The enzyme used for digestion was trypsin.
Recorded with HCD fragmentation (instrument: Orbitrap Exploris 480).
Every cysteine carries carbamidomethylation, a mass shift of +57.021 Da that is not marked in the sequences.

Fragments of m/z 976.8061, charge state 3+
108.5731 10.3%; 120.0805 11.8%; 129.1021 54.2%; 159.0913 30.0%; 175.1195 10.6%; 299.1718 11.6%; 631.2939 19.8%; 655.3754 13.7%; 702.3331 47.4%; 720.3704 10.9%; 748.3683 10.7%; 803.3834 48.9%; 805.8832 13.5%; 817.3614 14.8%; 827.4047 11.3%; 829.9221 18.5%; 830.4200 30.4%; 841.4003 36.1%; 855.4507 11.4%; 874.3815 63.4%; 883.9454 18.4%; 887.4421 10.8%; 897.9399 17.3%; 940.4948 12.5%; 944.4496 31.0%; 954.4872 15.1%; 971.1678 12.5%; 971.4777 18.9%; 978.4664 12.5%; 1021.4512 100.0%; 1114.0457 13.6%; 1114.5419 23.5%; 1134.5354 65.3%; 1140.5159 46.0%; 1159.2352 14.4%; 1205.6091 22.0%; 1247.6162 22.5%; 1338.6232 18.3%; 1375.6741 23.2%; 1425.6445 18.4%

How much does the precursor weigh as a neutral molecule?
First m/z − 1.00728, then × 3: 2927.396 Da.

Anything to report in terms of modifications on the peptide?
Yes - cyclisation to pyroglutamate on the N-terminus.

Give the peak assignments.
y(1) +R 175.1195 | y(5) 631.2939 | y(6) +A 702.3331 | y(7) +D 817.3614 | y(8) +G 874.3815 | y(9) +F 1021.4512 | y(10) +I 1134.5354 | y(11) +I 1247.6162 | y(13) +GA 1375.6741 | b(9) 1140.5159 | b(11) +PT 1338.6232 | b(12) +S 1425.6445 | b(14)^2 +KG 805.8832 | b(15)^2 +A 841.4003 | b(16)^2 +I 897.9399 | b(17)^2 +I 954.4872 | b(20)^2 +FGD 1114.0457 | immonium F 120.0805 | b(20)^2 iso1 1114.5419

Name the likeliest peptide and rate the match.
[Gln->pyro-Glu]-QFTTCLSRYPTSKGAIIFGDAPNNMR - 99%